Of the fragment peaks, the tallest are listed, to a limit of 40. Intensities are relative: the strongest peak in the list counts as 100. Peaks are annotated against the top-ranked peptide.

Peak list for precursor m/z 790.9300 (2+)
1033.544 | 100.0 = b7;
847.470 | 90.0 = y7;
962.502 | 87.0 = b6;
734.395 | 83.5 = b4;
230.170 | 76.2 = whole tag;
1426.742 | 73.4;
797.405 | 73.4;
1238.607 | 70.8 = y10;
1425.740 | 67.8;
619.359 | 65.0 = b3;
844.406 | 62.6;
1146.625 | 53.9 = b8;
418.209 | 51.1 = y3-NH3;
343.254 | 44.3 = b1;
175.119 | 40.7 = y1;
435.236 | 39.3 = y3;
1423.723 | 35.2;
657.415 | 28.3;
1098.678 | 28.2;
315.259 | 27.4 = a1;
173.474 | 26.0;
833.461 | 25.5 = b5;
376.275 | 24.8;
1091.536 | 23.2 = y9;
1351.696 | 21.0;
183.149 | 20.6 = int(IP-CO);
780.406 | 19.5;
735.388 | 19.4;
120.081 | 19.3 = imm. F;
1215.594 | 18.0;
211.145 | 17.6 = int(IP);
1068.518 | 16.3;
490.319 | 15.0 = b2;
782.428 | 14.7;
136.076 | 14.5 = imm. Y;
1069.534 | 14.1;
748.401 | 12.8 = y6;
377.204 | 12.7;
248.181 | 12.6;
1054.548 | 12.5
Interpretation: [TMT6plex]-LFEDVEAIPYR
Confidence: almost certain, 99%
Mods: a TMT 6/10/11-plex tag on the N-terminus; Elemental formula: C71[13C]4H114N15[15N]O21; Calculated monoisotopic mass: 1579.8449 Da; Mass error: +0.3 ppm; Cleavages seen: 9 of 10; Source protein: TIR domain-containing protein (CHLRE_01g054550v5, A0A2K3E8A0); Residues: 335-345; Neutral mass: 1579.845 Da; Order not fixed by the main ion series: P9-Y10

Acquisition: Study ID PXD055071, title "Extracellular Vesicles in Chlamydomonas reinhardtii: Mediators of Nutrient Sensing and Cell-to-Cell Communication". Sampled organism(s): Chlamydomonas reinhardtii. Conditions of this sample: material: extracellular vesicles from culture medium. Digestion was done with trypsin. Data were collected with HCD fragmentation on Orbitrap Fusion.